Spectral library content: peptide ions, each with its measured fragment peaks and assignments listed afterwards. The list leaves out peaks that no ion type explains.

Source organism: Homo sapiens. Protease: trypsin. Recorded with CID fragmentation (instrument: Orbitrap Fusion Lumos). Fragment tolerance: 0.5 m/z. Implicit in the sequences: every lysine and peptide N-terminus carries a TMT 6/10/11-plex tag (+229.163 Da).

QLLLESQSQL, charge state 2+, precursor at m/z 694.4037
• 347.08 = 11 = y3
• 457.11 = 14 = y4-18
• 471.15 = 14 = b2
• 562.13 = 33 = y5
• 584.26 = 53 = b3
• 585.21 = 11 = b3 M+1
• 673.18 = 30 = y6-18
• 674.37 = 11 = y6-18 M+1
• 679.34 = 15 = b4-18
• 685.40 = 100 = precursor-18(2+)
• 804.31 = 17 = y7
• 826.40 = 70 = b5
• 827.53 = 23 = b5 M+1
• 913.39 = 10 = b6
• 1041.61 = 36 = b7
• 1128.52 = 14 = b8
ID confidence: very strong

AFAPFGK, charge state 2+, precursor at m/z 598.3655
• 301.10 = 19 = b1
• 376.10 = 18 = y1
• 420.00 = 10 = a2
• 433.17 = 11 = y2
• 448.05 = 40 = b2
• 491.12 = 17 = a3
• 519.07 = 83 = b3
• 520.02 = 14 = b3 M+1
• 580.36 = 49 = y3
• 581.37 = 9 = y3 M+1
• 589.23 = 92 = precursor-18(2+)
• 677.23 = 100 = y4
• 678.25 = 22 = y4 M+1
• 748.17 = 41 = y5
• 749.29 = 9 = y5 M+1
• 895.34 = 24 = y6
• 896.35 = 11 = y6 M+1
ID confidence: very strong